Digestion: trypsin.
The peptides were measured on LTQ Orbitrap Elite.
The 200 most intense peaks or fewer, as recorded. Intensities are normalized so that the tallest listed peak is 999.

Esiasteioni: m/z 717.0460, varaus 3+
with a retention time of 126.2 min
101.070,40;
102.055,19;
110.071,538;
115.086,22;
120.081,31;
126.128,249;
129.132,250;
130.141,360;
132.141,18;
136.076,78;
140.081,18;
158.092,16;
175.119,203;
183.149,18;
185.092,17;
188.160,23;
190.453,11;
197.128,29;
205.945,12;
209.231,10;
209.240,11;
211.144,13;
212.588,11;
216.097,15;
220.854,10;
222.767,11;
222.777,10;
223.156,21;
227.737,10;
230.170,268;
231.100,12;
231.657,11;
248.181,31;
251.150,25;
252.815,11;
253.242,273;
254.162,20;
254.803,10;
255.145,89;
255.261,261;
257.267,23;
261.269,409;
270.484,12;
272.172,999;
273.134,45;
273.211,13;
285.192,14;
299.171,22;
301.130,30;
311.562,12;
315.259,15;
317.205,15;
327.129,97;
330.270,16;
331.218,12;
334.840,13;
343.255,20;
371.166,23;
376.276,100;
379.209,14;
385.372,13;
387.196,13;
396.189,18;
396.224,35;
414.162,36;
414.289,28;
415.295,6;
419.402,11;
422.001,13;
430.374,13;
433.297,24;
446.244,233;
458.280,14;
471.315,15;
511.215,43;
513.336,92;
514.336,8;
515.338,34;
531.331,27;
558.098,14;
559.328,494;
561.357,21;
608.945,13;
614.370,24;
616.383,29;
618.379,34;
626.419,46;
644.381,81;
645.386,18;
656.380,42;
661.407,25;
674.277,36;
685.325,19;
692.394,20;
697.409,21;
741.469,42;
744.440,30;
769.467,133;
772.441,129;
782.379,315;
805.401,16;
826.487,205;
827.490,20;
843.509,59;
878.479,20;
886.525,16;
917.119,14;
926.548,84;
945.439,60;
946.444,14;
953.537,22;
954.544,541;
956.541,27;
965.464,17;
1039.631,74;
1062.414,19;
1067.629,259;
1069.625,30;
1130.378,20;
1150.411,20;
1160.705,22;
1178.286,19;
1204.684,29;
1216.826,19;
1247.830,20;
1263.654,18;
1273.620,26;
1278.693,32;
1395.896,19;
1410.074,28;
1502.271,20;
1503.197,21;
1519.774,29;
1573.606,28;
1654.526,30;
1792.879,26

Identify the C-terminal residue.
It is arginine (R).

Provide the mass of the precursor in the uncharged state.
2148.116 Da; that is (m/z − 1.00728) times 3.

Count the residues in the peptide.
Number of residues: 17.

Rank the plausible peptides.
(tmt)-TDLPIGQLHYPSPNDPR
Certainty: confident

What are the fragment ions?
272.17 is y2, 954.54 is b7, 110.07 is imm H, 559.33 is b3, 130.14 is reporter ion, 782.38 is y7, 230.17 is tag ion, 1067.63 is b8, 129.13 is reporter ion, 126.13 is reporter ion, 446.24 is b2, 826.49 is b6, 175.12 is y1, 769.47 is b5, 327.13 is internal-PND, 255.15 is y2-NH3, 926.55 is a7, 136.08 is imm Y, 1039.63 is a8, 945.44 is y8, 273.13 is internal-HY-CO, 511.22 is internal-PSPND, 656.38 is b4, 741.47 is a5, 101.07 is imm Q, 414.16 is internal-SPND, 396.22 is internal-PIGQ, 301.13 is internal-HY, 1204.68 is b9, 531.33 is a3, 251.15 is internal-LH, 299.17 is internal-IGQ, 223.16 is internal-LH-CO, 254.16 is y2-H2O, 827.49 is b6 M+1, 685.33 is y6, 396.19 is internal-PSPN, 183.15 is internal-LP-CO, 185.09 is internal-PS, 158.09 is y1-NH3, 946.44 is y8 M+1, 379.21 is internal-QLH, 387.20 is y3, 211.14 is internal-LP, 331.22 is b1

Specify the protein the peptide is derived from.
Amine oxidase domain-containing protein (MGAL_10B084711, A0A8B6G0H6), residues 446 to 462.